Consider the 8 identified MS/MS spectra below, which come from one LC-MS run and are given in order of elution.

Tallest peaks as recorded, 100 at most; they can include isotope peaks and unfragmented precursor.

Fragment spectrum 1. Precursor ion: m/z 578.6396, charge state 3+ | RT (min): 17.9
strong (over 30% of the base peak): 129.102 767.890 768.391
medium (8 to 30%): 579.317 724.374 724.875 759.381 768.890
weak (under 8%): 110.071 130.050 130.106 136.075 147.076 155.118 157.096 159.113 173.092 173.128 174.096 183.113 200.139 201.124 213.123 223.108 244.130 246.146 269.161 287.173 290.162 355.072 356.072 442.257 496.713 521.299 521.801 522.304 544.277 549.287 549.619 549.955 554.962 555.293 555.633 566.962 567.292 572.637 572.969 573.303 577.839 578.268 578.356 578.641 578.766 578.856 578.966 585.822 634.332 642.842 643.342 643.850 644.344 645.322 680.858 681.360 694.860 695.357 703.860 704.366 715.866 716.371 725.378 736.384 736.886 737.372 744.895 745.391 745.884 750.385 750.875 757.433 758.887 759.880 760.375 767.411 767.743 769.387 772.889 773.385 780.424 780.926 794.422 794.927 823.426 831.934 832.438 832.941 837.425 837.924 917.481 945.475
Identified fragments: 147.076 y1, 246.146 y2, 757.433 y6, 521.299 y8(2+), 585.822 y9(2+), 642.842 y10(2+), 724.374 y11(2+), 767.890 y12(2+), 831.934 y13(2+), 554.962 y13(3+), 200.139 b2, 287.173 b3, 794.422 b13(2+), 130.050 y1-NH3, 634.332 y10-NH3(2+), 715.866 y11-NH3(2+), 758.887 y12-H2O(2+), 759.381 y12-NH3(2+), 823.426 y13-NH3(2+), 183.113 b2-NH3, 269.161 b3-H2O, 572.637 prec-H2O(3+), 578.641 prec(3+), 136.075 immonium Y, 521.801 y8(2+) 13C, 522.304 y8(2+) 13C2, 555.293 y13(3+) 13C, 555.633 y13(3+) 13C2, 572.969 prec-H2O(3+) 13C, 573.303 prec-H2O(3+) 13C2, 643.342 y10(2+) 13C, 643.850 y10(2+) 13C2, 716.371 y11-NH3(2+) 13C, 724.875 y11(2+) 13C, 725.378 y11(2+) 13C2, 759.880 y12-NH3(2+) 13C, 760.375 y12-NH3(2+) 13C2, 768.391 y12(2+) 13C, 768.890 y12(2+) 13C2, 769.387 y12(2+) 13C3, 794.927 b13(2+) 13C, 832.438 y13(2+) 13C, 832.941 y13(2+) 13C2
Proposed peptide: AKSYNEQRIRQNVQ [almost certain]
Error: +0.1 ppm

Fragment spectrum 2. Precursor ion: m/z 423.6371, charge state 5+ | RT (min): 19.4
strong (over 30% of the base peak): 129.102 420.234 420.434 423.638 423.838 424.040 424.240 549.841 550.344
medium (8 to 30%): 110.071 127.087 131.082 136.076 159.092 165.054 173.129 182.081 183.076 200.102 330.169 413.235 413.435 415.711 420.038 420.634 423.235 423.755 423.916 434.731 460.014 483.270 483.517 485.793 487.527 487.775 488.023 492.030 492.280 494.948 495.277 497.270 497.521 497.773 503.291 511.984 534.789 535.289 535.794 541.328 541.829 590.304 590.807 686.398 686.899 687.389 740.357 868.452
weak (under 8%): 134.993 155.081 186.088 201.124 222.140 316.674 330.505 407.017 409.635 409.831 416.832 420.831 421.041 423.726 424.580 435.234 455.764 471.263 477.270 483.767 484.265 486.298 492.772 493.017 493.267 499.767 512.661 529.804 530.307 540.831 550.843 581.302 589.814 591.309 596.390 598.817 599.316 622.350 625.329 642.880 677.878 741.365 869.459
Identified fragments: 503.291 y4, 549.841 y9(2+), 642.880 y10(2+), 686.398 y11(2+), 471.263 b4, 415.711 b8(2+), 129.102 y1-H2O, 201.124 y2-NH3, 540.831 y9-H2O(2+), 541.328 y9-NH3(2+), 677.878 y11-NH3(2+), 420.038 prec-H2O(5+), 420.234 prec-NH3(5+), 423.638 prec(5+), 596.390 internal PRLTK, 159.092 immonium W, 420.434 prec-NH3(5+) 13C, 420.634 prec-NH3(5+) 13C2, 420.831 prec-NH3(5+) 13C3, 423.838 prec(5+) 13C, 424.040 prec(5+) 13C2, 424.240 prec(5+) 13C3, 541.829 y9-NH3(2+) 13C, 550.344 y9(2+) 13C, 550.843 y9(2+) 13C2, 686.899 y11(2+) 13C
Proposed peptide: RKGESGQSWPRLTKERAK [highly likely]
Error: -0.6 ppm
Protein: Prostaglandin E synthase 3 (PTGES3, Q15185)

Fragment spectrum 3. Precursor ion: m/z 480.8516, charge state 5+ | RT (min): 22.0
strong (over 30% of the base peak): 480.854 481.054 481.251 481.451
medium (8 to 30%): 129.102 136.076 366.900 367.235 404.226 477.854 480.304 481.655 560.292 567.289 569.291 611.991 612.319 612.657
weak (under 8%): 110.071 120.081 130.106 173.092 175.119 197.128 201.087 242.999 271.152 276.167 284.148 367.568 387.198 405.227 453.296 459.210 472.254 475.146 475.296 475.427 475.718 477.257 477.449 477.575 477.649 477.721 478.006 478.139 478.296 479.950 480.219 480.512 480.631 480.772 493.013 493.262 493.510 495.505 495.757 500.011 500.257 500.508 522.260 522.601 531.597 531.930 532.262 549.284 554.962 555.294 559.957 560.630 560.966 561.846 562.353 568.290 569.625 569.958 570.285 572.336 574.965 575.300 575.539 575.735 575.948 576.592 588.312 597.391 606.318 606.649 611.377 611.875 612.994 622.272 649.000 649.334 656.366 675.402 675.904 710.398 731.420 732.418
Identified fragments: 175.119 y1, 276.167 y2, 404.226 y3, 567.289 y4, 284.148 y4(2+), 271.152 b2, 459.210 b4, 622.272 b5, 531.597 b13(3+), 569.291 b14(3+), 611.991 b15(3+), 387.198 y3-NH3, 549.284 y4-H2O, 477.449 prec-NH3(5+), 480.854 prec(5+), 136.076 immonium Y, 405.227 y3 13C, 477.649 prec-NH3(5+) 13C, 477.854 prec-NH3(5+) 13C2, 481.054 prec(5+) 13C, 481.251 prec(5+) 13C2, 481.451 prec(5+) 13C3, 531.930 b13(3+) 13C, 532.262 b13(3+) 13C2, 568.290 y4 13C, 569.625 b14(3+) 13C, 569.958 b14(3+) 13C2
Proposed peptide: RNMGYVQQRRESSLKYQTR [almost certain]
Error: -1.0 ppm
Protein: Mitotic checkpoint protein BUB3 (BUB3, O43684)

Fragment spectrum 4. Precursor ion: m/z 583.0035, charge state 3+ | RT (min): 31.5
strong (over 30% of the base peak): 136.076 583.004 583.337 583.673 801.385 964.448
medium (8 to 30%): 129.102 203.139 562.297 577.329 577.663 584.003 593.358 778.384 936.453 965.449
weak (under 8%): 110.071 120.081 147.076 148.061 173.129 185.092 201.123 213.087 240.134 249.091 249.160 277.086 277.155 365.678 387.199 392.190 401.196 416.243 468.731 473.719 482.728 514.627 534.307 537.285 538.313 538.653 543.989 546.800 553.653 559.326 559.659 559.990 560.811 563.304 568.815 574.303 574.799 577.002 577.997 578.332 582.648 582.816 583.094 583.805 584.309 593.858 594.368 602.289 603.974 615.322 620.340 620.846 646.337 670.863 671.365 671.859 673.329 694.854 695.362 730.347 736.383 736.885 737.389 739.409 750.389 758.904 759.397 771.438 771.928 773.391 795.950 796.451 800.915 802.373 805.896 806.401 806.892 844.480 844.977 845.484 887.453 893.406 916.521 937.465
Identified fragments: 916.521 y8, 593.358 y10(2+), 739.409 y12(2+), 795.950 y13(2+), 562.297 b4, 416.243 b6(2+), 577.002 prec-H2O(3+), 577.329 prec-NH3(3+), 583.004 prec(3+), 136.076 immonium Y, 563.304 b4 13C, 577.663 prec-NH3(3+) 13C, 577.997 prec-NH3(3+) 13C2, 578.332 prec-NH3(3+) 13C3, 583.337 prec(3+) 13C, 583.673 prec(3+) 13C2, 584.003 prec(3+) 13C3, 593.858 y10(2+) 13C, 796.451 y13(2+) 13C
Proposed peptide: RIYELRNKERISVA [highly likely]
Error: -0.8 ppm
Protein: Proteasome subunit beta type-5 (PSMB5, P28074)

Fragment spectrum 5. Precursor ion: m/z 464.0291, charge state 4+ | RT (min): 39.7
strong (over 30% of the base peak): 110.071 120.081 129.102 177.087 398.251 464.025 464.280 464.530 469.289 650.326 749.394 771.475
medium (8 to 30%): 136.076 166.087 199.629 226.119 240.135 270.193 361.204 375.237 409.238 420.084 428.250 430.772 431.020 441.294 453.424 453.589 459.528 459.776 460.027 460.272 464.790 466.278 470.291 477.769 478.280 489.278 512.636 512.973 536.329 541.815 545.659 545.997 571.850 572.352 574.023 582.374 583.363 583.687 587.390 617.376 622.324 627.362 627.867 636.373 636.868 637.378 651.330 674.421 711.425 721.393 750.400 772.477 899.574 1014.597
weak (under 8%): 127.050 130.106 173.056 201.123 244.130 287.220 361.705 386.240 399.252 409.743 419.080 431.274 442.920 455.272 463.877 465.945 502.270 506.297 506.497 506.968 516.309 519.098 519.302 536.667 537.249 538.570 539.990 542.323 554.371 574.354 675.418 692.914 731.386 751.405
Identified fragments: 587.390 y5, 674.421 y6, 771.475 y7, 386.240 y7(2+), 899.574 y8, 1014.597 y9, 571.850 y10(2+), 636.373 y11(2+), 692.914 y12(2+), 270.193 b2, 398.251 b3, 199.629 b3(2+), 469.289 b4, 582.374 b5, 711.425 b6, 477.769 b8(2+), 541.815 b9(2+), 512.636 b13(3+), 545.659 b14(3+), 583.363 b15(3+), 201.123 y2-H2O, 627.362 y11-H2O(2+), 441.294 a4, 459.528 prec-H2O(4+), 459.776 prec-NH3(4+), 399.252 b3 13C, 460.027 prec-NH3(4+) 13C, 470.291 b4 13C, 512.973 b13(3+) 13C, 545.997 b14(3+) 13C, 572.352 y10(2+) 13C, 627.867 y11-H2O(2+) 13C, 675.418 y6 13C, 772.477 y7 13C
Proposed peptide: RLQALEKDKPSLRVIS [almost certain]
Error: -1.2 ppm
Protein: Ribonuclease inhibitor (RNH1, P13489)

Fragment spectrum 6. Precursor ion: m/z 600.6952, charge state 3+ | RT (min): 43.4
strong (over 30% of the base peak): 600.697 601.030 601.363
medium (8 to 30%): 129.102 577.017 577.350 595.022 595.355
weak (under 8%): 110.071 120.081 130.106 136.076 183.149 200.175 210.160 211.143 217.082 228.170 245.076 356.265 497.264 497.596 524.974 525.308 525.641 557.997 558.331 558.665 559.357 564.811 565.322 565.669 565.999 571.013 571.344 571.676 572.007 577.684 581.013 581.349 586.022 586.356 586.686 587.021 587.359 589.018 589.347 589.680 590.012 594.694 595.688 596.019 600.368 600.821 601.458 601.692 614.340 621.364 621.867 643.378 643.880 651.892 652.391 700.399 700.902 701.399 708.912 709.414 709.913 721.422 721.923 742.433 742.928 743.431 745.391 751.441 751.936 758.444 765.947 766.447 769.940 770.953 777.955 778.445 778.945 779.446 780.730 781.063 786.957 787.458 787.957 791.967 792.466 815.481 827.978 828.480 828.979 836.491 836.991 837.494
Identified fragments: 559.357 y5, 651.892 y12(2+), 708.912 y13(2+), 758.444 y14(2+), 786.957 y15(2+), 524.974 y15(3+), 836.491 y16(2+), 557.997 y16(3+), 228.170 b2, 621.364 b12(2+), 643.378 y12-NH3(2+), 700.399 y13-NH3(2+), 778.445 y15-NH3(2+), 827.978 y16-NH3(2+), 210.160 b2-H2O, 211.143 b2-NH3, 200.175 a2, 594.694 prec-H2O(3+), 595.022 prec-NH3(3+), 600.697 prec(3+), 120.081 immonium F, 525.308 y15(3+) 13C, 525.641 y15(3+) 13C2, 558.331 y16(3+) 13C, 558.665 y16(3+) 13C2, 595.355 prec-NH3(3+) 13C, 595.688 prec-NH3(3+) 13C2, 596.019 prec-NH3(3+) 13C3, 601.030 prec(3+) 13C, 601.363 prec(3+) 13C2, 621.867 b12(2+) 13C, 643.880 y12-NH3(2+) 13C, 652.391 y12(2+) 13C, 700.902 y13-NH3(2+) 13C, 701.399 y13-NH3(2+) 13C2, 709.414 y13(2+) 13C, 709.913 y13(2+) 13C2, 778.945 y15-NH3(2+) 13C, 779.446 y15-NH3(2+) 13C2, 787.458 y15(2+) 13C, 787.957 y15(2+) 13C2, 828.480 y16-NH3(2+) 13C, 828.979 y16-NH3(2+) 13C2, 836.991 y16(2+) 13C, 837.494 y16(2+) 13C2
Proposed peptide: KVGVNGFGRIGRLVTRA [almost certain]
Error: -0.2 ppm
Protein: Glyceraldehyde-3-phosphate dehydrogenase (GAPDH, P04406)

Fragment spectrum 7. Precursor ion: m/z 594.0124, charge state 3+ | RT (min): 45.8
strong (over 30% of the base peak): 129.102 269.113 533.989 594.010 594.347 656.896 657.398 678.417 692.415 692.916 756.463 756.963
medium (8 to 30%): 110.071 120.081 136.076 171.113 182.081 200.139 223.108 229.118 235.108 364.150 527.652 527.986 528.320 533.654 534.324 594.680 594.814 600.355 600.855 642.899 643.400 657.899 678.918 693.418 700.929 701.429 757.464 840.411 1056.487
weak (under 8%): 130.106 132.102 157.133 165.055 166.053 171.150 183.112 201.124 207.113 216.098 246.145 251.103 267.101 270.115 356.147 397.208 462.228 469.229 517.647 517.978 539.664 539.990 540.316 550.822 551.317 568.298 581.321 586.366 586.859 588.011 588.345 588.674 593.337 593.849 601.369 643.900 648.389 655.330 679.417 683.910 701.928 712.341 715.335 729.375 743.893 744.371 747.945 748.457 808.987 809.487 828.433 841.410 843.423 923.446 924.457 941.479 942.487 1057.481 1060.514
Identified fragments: 182.081 y1, 269.113 y2, 397.208 y3, 550.822 b9(2+), 600.355 b10(2+), 656.896 b11(2+), 692.415 b12(2+), 756.463 b13(2+), 251.103 y2-H2O, 648.389 b11-NH3(2+), 747.945 b13-NH3(2+), 588.011 prec-H2O(3+), 594.010 prec(3+), 136.076 immonium Y, 270.115 y2 13C, 594.347 prec(3+) 13C, 594.680 prec(3+) 13C2, 600.855 b10(2+) 13C, 657.398 b11(2+) 13C, 657.899 b11(2+) 13C2, 692.916 b12(2+) 13C, 693.418 b12(2+) 13C2, 756.963 b13(2+) 13C, 757.464 b13(2+) 13C2
Proposed peptide: RYQLQRGVVVLAKSY [almost certain]
Error: -0.1 ppm

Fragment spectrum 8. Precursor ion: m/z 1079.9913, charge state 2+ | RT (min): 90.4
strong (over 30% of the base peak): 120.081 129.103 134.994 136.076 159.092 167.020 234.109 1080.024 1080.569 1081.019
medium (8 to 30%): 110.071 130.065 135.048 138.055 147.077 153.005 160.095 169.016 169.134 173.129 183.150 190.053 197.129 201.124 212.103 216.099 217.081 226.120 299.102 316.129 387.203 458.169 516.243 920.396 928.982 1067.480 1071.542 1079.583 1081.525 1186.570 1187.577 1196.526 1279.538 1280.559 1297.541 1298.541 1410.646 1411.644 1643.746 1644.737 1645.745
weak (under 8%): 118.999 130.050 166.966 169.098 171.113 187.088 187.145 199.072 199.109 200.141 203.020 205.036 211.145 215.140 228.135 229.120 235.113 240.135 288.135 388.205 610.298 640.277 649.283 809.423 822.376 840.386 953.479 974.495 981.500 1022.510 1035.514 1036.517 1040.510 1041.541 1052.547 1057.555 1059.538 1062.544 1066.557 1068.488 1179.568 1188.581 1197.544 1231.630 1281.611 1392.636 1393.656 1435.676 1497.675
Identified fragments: 147.077 y1, 234.109 y2, 974.495 y8, 1186.570 y10, 1643.746 y14, 822.376 y14(2+), 201.124 b2, 387.203 b3, 516.243 b4, 130.050 y1-NH3, 216.099 y2-H2O, 217.081 y2-NH3, 173.129 a2, 458.169 internal PNMD, 610.298 internal PDHLF, 110.071 immonium H, 120.081 immonium F, 159.092 immonium W, 160.095 immonium W 13C, 235.113 y2 13C, 388.205 b3 13C, 1187.577 y10 13C, 1188.581 y10 13C2, 1644.737 y14 13C, 1645.745 y14 13C2
Proposed peptide: SLWEPNMDPDHLFETISQ [highly likely]
Error: +0.2 ppm
Protein: Proteasome subunit beta type-3 (PSMB3, P49720)

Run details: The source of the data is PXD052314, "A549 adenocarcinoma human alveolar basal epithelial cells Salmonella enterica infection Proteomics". Organisms in this study: Escherichia coli and Homo sapiens. Sample conditions: strain: A549; material: cells. There was no protease digestion in this experiment. Note that the data were acquired on Orbitrap Exploris 480 with HCD fragmentation.